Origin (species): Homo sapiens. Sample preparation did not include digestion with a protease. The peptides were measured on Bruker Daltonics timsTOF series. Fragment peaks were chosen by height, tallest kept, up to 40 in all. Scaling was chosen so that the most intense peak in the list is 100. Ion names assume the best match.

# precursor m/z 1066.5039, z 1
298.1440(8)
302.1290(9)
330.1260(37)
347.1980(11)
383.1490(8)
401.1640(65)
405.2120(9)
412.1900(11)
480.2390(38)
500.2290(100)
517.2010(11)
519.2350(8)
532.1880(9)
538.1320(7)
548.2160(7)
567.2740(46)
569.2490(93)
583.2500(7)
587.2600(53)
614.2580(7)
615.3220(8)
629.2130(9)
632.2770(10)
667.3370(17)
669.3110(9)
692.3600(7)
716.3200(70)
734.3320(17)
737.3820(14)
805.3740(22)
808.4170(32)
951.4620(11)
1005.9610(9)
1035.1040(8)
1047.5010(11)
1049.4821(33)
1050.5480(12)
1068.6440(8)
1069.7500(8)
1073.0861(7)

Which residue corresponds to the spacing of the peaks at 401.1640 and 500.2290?
Taking the difference yields 99.0650, in agreement with valine (V), residue mass 99.0684.

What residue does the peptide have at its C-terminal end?
Aspartate (D)

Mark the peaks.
{"302.1290": "a3+", "330.1260": "b3+", "401.1640": "b4+", "405.2120": "internal AVSF", "480.2390": "y4+", "500.2290": "b5+", "567.2740": "y5+", "569.2490": "b6-H2O+", "587.2600": "b6+", "716.3200": "b7-H2O+", "734.3320": "b7+", "737.3820": "y7+", "805.3740": "b8+", "808.4170": "y8+", "1049.4821": "p-NH3+"}

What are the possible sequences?
(+42.01)-TDAAVSFAKD (confidence 99%)

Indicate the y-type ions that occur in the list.
y4, y5, y7 and y8.

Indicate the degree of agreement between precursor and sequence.
Calculation gives m/z 1066.5051, hence an error of -1.2 ppm.

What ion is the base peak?
The signal at m/z 500.2290 is annotated b5+: the first 5 residues (TDAAV), charge 1+.

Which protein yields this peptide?
ADP/ATP translocase 2 (SLC25A5, P05141), residues 2 to 11.